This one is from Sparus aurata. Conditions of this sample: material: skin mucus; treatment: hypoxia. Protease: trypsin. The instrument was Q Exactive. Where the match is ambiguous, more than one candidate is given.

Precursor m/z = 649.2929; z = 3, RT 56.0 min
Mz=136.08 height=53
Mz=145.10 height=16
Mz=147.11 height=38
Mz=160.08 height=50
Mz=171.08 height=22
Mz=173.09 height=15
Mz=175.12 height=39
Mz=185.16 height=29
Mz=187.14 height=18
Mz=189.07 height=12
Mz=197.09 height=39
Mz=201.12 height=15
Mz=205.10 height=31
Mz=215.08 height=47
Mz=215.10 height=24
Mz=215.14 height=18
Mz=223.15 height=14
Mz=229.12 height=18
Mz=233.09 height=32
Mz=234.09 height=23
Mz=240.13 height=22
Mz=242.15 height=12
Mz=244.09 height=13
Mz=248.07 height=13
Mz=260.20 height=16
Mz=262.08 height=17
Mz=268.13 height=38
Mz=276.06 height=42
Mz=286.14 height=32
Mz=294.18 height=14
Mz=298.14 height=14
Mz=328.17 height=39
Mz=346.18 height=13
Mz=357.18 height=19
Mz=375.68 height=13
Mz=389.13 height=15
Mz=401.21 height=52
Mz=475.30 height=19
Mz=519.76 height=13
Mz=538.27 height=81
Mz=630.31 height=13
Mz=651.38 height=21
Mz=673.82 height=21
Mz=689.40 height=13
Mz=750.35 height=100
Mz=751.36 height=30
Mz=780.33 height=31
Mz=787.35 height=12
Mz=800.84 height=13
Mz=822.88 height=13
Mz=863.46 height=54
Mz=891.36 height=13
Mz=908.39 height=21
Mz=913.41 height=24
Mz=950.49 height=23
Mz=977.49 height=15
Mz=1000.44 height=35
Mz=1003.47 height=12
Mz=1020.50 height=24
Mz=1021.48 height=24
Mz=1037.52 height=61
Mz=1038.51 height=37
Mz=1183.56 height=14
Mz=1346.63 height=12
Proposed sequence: MTLVEEDQSYPDHPER - confident
Calculated monoisotopic mass: 1944.8524 Da
Error: +2.3 ppm
Neutral mass: 1944.857 Da
Interpreted peaks: 750.35 y6, 538.27 y4, 136.08 imm Y, 401.21 y3, 215.08 b2-H2O, 328.17 b3-H2O, 175.12 y1, 1000.44 y8, 233.09 b2, 205.10 a2, 913.41 y7, 346.18 b3, 375.68 y6++, 800.84 y13++
Another precursor seems to contribute: C[Carbamidomethyl]TSSPDYLISR (2+), giving 262.08 b2, 651.38 y5, 863.46 y7, 950.49 y8, 1037.52 y9